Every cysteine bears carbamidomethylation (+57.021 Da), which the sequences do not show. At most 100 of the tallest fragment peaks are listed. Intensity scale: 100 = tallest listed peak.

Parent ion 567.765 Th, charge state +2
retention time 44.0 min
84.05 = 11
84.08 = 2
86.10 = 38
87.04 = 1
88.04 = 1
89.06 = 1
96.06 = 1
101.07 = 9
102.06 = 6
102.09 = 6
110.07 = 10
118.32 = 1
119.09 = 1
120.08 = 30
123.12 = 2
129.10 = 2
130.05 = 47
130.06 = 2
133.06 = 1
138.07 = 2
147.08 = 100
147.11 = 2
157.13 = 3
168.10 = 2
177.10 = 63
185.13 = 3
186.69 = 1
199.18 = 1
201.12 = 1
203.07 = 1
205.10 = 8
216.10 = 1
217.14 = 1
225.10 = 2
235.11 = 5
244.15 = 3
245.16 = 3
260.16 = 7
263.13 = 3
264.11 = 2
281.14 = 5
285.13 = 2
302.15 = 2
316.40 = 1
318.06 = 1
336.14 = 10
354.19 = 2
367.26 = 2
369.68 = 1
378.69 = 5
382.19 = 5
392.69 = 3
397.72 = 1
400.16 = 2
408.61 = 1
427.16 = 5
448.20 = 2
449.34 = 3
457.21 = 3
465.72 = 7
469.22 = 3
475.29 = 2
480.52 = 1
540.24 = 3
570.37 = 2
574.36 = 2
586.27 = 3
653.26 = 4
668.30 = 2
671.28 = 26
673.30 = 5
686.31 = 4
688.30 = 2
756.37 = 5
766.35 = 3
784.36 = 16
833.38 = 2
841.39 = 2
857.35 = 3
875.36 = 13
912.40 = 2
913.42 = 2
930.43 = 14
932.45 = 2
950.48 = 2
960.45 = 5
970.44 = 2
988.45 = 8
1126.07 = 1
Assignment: GFPFHSSDIQ
Probability correct: 0.99
Mods: none
Molecular formula: C52H71N13O16
Theoretical neutral mass: 1133.5142 Da
Explained intensity: 74%
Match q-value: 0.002
Source protein: Amyloid beta precursor like protein 1 (Aplp1, Q03157)
Organism: Mus musculus
Measured neutral mass: 1133.515 Da
Specificity: one end was not made by the enzyme
Order taken from the database: G1-F2, S7-D8
Explained peaks: 147.08 y1, 177.10 a2, 130.05 y1-NH3, 86.10 imm. L/I, 120.08 imm. F, 671.28 internal PFHSSD, 930.43 y8, 875.36 b8, 84.05 imm. Q-NH3, 110.07 imm. H, 101.07 imm. Q, 205.10 b2, 988.45 b9, 465.72 y8 2+, 260.16 y2, 382.19 internal PFH, 673.30 b6, 427.16 internal HSSD, 686.31 y6, 469.22 internal PFHS, 857.35 b8-H2O, 586.27 b5, 457.21 y8-NH3 2+, 225.10 internal HS, 970.44 b9-H2O, 285.13 internal FH, 913.42 y8-NH3, 833.38 y7, 668.30 y6-H2O, 302.15 b3, 203.07 internal SD, 88.04 imm. D

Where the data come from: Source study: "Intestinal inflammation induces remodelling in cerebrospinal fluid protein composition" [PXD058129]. Sampled organism(s): Mus musculus. Experimental condition: material: cerebrospinal fluid; extract: ENRICH-iST bead enrichment. Proteolytic enzyme: trypsin. What were the spectra measured on? Q Exactive.